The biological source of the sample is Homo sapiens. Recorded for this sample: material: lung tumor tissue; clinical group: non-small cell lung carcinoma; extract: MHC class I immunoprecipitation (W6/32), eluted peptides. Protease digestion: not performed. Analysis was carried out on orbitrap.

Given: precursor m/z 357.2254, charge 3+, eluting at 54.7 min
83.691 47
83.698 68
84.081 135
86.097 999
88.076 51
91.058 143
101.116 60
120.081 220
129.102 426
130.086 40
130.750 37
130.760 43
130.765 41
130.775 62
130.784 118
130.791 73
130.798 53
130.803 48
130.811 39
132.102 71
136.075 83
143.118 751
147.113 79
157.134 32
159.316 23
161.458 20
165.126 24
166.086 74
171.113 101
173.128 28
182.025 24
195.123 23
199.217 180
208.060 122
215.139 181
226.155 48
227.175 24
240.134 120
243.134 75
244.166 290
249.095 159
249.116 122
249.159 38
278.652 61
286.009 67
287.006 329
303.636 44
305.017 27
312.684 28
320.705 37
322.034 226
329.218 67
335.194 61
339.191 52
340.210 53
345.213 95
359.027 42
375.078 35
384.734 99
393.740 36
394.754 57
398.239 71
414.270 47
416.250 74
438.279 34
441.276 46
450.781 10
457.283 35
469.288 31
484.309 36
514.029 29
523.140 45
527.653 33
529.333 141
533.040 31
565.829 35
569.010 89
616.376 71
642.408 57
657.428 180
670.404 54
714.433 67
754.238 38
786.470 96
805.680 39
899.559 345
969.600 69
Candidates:
  GLLEKIATPK (prob. 99%)
Modifications: none; Bonds covered: 8 of 9; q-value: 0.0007; From protein: Glutathione S-transferase kappa 1 (GSTK1, Q9Y2Q3); Location: 154-163; Measured neutral mass: 1068.654 Da; Order taken from the database: G1-L2
Peaks accounted for: 147.113 y1 +K, 244.166 y2 +P, 345.213 y3 +T, 416.250 y4 +A, 529.333 y5 +I, 657.428 y6 +K, 329.218 y6^2, 786.470 y7 +E, 393.740 y7^2, 899.559 y8 +L, 171.113 b2 +GL, 129.102 y1-H2O, 130.086 y1-NH3, 226.155 y2-H2O, 398.239 y4-H2O, 320.705 y6-NH3^2, 384.734 y7-H2O^2, 441.276 y8-H2O^2, 143.118 a2, 215.139 LE-CO internal, 227.175 LL internal, 243.134 LE internal, 414.270 KIAT internal, 484.309 LLEK internal, 84.081 K-NH3 immonium, 86.097 L/I immonium